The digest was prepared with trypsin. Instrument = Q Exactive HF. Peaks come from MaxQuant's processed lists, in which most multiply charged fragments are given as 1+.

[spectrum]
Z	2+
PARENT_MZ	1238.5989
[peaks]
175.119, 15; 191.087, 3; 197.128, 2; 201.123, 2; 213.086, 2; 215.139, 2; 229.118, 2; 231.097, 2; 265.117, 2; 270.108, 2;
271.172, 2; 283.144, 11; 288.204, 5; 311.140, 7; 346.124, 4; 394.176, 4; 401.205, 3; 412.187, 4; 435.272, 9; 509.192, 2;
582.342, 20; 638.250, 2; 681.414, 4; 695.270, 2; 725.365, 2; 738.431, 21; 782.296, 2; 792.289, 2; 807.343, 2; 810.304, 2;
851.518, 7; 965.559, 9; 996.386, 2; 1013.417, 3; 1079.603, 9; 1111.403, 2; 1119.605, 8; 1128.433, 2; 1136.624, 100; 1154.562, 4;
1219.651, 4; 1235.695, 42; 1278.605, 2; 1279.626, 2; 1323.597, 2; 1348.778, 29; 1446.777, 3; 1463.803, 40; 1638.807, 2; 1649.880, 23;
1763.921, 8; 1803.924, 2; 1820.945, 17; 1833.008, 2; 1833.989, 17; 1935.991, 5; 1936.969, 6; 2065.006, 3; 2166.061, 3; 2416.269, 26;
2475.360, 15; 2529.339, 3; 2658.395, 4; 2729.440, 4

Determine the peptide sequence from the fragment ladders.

The precursor ion at m/z 1238.5989 carries charge 2+, so its neutral mass is 2475.183 Da.

y series, reading in from the C-terminus, initial value water plus a proton (19.018):
y1 175.119: +156.101 = R
y2 288.204: +113.085 = L/I
y3 435.272: +147.068 = F
y4 582.342: +147.070 = F
y5 681.414: +99.072 = V
y6 738.431: +57.017 = G
y7 851.518: +113.087 = L/I
y8 965.559: +114.041 = N
y9 1079.603: +114.044 = N
y10 1136.624: +57.021 = G
y11 1235.695: +99.071 = V
y12 1348.778: +113.083 = L/I
y13 1463.803: +115.025 = D
y14 1649.880: +186.077 = W
y15 1763.921: +114.041 = N
y16 1820.945: +57.024 = G
y17 1935.991: +115.046 = D
Mass difference, last y ion to MH+: 540.20 = a stretch of undetermined residues

The b series goes from the N-terminus, and its starting value is a proton (1.007):
b2 311.140: +310.133 = a gap, perhaps F + Y
b3 412.187: +101.047 = T
b? 1128.433: +716.246 = a stretch of undetermined residues

Joining the ladders at b 412.187 and y 1935.991: 129.02 = E

Result: [310.133]TEDGNWDLVGNNLGVFFLR, incomplete where a mass is shown. L = Leu or Ile.

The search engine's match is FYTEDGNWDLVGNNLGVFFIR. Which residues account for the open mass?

FY accounts for the 310.133 gap (calc. 310.132).
Peptide mass: 2475.186 Da (calculated).

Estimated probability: 99%
Peak assignments:
| m/z | ion |
|---|---|
| 175.119 | y1 |
| 201.123 | int(DL-CO) |
| 213.086 | int(TE-H2O) |
| 229.118 | int(DL) |
| 231.097 | int(TE) |
| 265.117 | int(YT) |
| 283.144 | a2 |
| 288.204 | y2 |
| 311.140 | b2 |
| 346.124 | int(TED) |
| 394.176 | b3-H2O |
| 412.187 | b3 |
| 435.272 | y3 |
| 509.192 | int(YTED) |
| 582.342 | y4 |
| 638.250 | b5-H2O |
| 681.414 | y5 |
| 695.270 | b6-H2O |
| 738.431 | y6 |
| 810.304 | b7-NH3 |
| 851.518 | y7 |
| 965.559 | y8 |
| 1079.603 | y9 |
| 1111.403 | b9-NH3 |
| 1119.605 | y10-NH3 |
| 1128.433 | b9 |
| 1136.624 | y10 |
| 1235.695 | y11 |
| 1348.778 | y12 |
| 1446.777 | y13-NH3 |
| 1463.803 | y13 |
| 1649.880 | y14 |
| 1763.921 | y15 |
| 1803.924 | y16-NH3 |
| 1820.945 | y16 |
| 1935.991 | y17 |
| 2065.006 | y18 |
| 2166.061 | y19 |